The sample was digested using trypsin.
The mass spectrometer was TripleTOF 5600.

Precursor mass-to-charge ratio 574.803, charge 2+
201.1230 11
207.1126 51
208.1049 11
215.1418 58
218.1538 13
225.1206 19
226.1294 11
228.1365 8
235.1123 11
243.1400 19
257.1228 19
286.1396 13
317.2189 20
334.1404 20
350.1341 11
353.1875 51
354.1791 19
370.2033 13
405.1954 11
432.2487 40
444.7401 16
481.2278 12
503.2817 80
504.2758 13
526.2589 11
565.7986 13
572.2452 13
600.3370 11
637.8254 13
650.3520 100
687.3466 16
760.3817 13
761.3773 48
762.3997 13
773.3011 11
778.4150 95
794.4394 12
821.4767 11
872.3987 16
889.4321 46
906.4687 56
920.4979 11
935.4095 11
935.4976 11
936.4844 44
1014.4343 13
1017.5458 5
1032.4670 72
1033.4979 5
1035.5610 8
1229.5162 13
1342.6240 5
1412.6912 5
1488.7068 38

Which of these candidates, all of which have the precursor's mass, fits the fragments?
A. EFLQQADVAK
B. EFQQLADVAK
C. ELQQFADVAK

The answer is C. Matched b and y ion counts: 4 for A, 4 for B and 7 for C.

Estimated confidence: very high
Fragment matches: 201.1230 is y2-NH3; 215.1418 is a2; 218.1538 is y2; 225.1206 is b2-H2O; 243.1400 is y5-H2O^2; 257.1228 is internal QQ; 286.1396 is internal ADV; 317.2189 is y3; 334.1404 is internal FAD; 353.1875 is b3-H2O; 432.2487 is y4; 444.7401 is y8-H2O^2; 503.2817 is y5; 565.7986 is prec-H2O^2; 650.3520 is y6; 761.3773 is y7-NH3; 778.4150 is y7; 889.4321 is y8-NH3; 906.4687 is y8